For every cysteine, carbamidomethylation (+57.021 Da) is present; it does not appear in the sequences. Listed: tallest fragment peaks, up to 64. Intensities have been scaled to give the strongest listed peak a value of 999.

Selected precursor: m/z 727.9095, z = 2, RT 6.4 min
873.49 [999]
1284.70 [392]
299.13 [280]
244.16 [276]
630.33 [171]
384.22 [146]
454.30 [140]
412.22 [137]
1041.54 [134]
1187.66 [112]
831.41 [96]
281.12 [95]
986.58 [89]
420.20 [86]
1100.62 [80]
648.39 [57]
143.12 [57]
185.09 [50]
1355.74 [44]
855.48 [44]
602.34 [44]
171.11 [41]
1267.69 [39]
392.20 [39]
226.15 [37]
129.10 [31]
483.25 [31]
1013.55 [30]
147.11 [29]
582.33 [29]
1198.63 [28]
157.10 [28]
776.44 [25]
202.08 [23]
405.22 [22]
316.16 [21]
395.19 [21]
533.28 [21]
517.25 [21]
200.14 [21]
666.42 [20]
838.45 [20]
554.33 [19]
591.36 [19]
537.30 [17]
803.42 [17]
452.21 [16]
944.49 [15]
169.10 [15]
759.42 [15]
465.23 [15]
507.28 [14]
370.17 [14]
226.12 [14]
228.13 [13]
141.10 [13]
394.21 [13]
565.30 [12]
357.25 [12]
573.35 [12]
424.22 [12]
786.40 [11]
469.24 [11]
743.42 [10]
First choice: VAPSNLPQGHPLPK
Assignment confidence: 0.99
Modified residues: none
Molecular formula: C66H107N19O18
Theoretical neutral mass: 1453.8041 Da
Error: +0.2 ppm
Intensity explained: 81%
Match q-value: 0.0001
Precursor neutral mass: 1453.804 Da
Residues whose order the peaks leave open: none
Peak labels:
y1: 147.11
y2: 244.16
y3: 357.25
y4: 454.30
y5: 591.36
y6: 648.39
y7: 776.44
y8: 873.49
y9: 986.58
y10: 1100.62
y11: 1187.66
y12: 1284.70
y13: 1355.74
b2: 171.11
b5: 469.24
b6: 582.33
y1-18: 129.10
y2-18: 226.15
y7-17: 759.42
y12-17: 1267.69
b5-17: 452.21
b6-17: 565.30
a2: 143.12
a6: 554.33
int(AP-28): 141.10
int(PS-28): 157.10
int(AP): 169.10
int(PS): 185.09
int(NL-28): 200.14
int(SN): 202.08
int(PQ): 226.12
int(NL): 228.13
int(PSN-18): 281.12
int(PSN): 299.13
int(APSN): 370.17
int(PSNL): 412.22
int(PQGH): 420.20
int(PQGHP): 517.25
int(PQGHPL): 630.33

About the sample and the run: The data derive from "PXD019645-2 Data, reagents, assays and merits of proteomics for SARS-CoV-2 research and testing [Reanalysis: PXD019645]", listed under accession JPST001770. Enzymatic digestion was performed using trypsin. Which instrument? Orbitrap Fusion Lumos.